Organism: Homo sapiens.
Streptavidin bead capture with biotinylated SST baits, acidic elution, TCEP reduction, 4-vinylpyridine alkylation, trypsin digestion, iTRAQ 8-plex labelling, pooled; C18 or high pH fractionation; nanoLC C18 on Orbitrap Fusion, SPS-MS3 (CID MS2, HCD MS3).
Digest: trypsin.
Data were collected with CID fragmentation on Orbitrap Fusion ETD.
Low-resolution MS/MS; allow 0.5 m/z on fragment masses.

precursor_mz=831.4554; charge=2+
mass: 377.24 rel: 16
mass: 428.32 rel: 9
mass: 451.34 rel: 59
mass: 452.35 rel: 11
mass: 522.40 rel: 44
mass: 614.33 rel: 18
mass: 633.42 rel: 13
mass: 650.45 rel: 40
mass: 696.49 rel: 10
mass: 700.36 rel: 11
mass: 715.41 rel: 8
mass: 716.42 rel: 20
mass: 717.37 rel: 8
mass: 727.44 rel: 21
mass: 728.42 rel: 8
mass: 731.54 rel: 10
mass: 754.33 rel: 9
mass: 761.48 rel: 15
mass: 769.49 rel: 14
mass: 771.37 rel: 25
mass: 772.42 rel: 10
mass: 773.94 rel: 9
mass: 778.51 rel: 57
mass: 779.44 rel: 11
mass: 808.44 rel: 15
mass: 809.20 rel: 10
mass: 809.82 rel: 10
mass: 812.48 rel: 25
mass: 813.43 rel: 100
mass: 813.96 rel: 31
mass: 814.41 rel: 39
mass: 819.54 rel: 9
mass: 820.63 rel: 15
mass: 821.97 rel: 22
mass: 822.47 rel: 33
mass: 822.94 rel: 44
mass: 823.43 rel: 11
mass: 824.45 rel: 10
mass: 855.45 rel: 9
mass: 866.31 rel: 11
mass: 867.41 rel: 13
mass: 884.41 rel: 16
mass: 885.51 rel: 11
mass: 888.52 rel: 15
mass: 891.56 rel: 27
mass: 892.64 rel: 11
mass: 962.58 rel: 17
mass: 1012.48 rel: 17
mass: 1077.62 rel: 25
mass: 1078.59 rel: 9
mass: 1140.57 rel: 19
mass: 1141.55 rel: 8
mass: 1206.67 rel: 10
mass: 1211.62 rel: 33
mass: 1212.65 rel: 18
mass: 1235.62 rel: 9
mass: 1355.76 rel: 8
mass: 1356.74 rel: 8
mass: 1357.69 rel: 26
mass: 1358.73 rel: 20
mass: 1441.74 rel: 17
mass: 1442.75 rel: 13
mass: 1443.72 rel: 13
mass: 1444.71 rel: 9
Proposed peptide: LNDLEDALQQAK[iTRAQ8plex] [near certain, 99%]
Elemental formula: C64[13C]7H120N19[15N]O25; Cleavages seen: 8 of 11; Source protein: Keratin, type II cytoskeletal 1 (KRT1, P04264); Position in protein: 444-455
Peak assignments:
mass: 377.24 rel: 16 ion: ?
mass: 428.32 rel: 9 ion: a4
mass: 451.34 rel: 59 ion: y1
mass: 452.35 rel: 11 ion: y1 13C
mass: 522.40 rel: 44 ion: y2
mass: 614.33 rel: 18 ion: ?
mass: 633.42 rel: 13 ion: y3-NH3
mass: 650.45 rel: 40 ion: y3
mass: 696.49 rel: 10 ion: ?
mass: 700.36 rel: 11 ion: b6
mass: 715.41 rel: 8 ion: ?
mass: 716.42 rel: 20 ion: ?
mass: 717.37 rel: 8 ion: ?
mass: 727.44 rel: 21 ion: ?
mass: 728.42 rel: 8 ion: ?
mass: 731.54 rel: 10 ion: ?
mass: 754.33 rel: 9 ion: b7-NH3
mass: 761.48 rel: 15 ion: y4-NH3
mass: 769.49 rel: 14 ion: ?
mass: 771.37 rel: 25 ion: b7
mass: 772.42 rel: 10 ion: b7 13C
mass: 773.94 rel: 9 ion: ?
mass: 778.51 rel: 57 ion: y4
mass: 779.44 rel: 11 ion: y4 13C
mass: 808.44 rel: 15 ion: ?
mass: 809.20 rel: 10 ion: ?
mass: 809.82 rel: 10 ion: ?
mass: 812.48 rel: 25 ion: ?
mass: 813.43 rel: 100 ion: ?
mass: 813.96 rel: 31 ion: ?
mass: 814.41 rel: 39 ion: ?
mass: 819.54 rel: 9 ion: ?
mass: 820.63 rel: 15 ion: ?
mass: 821.97 rel: 22 ion: ?
mass: 822.47 rel: 33 ion: ?
mass: 822.94 rel: 44 ion: precursor-H2O++
mass: 823.43 rel: 11 ion: ?
mass: 824.45 rel: 10 ion: ?
mass: 855.45 rel: 9 ion: ?
mass: 866.31 rel: 11 ion: ?
mass: 867.41 rel: 13 ion: b8-NH3
mass: 884.41 rel: 16 ion: b8
mass: 885.51 rel: 11 ion: b8 13C
mass: 888.52 rel: 15 ion: ?
mass: 891.56 rel: 27 ion: y5
mass: 892.64 rel: 11 ion: y5 13C
mass: 962.58 rel: 17 ion: y6
mass: 1012.48 rel: 17 ion: b9
mass: 1077.62 rel: 25 ion: y7
mass: 1078.59 rel: 9 ion: y7 13C
mass: 1140.57 rel: 19 ion: b10
mass: 1141.55 rel: 8 ion: b10 13C
mass: 1206.67 rel: 10 ion: y8
mass: 1211.62 rel: 33 ion: b11
mass: 1212.65 rel: 18 ion: b11 13C
mass: 1235.62 rel: 9 ion: ?
mass: 1355.76 rel: 8 ion: ?
mass: 1356.74 rel: 8 ion: ?
mass: 1357.69 rel: 26 ion: ?
mass: 1358.73 rel: 20 ion: ?
mass: 1441.74 rel: 17 ion: ?
mass: 1442.75 rel: 13 ion: ?
mass: 1443.72 rel: 13 ion: ?
mass: 1444.71 rel: 9 ion: ?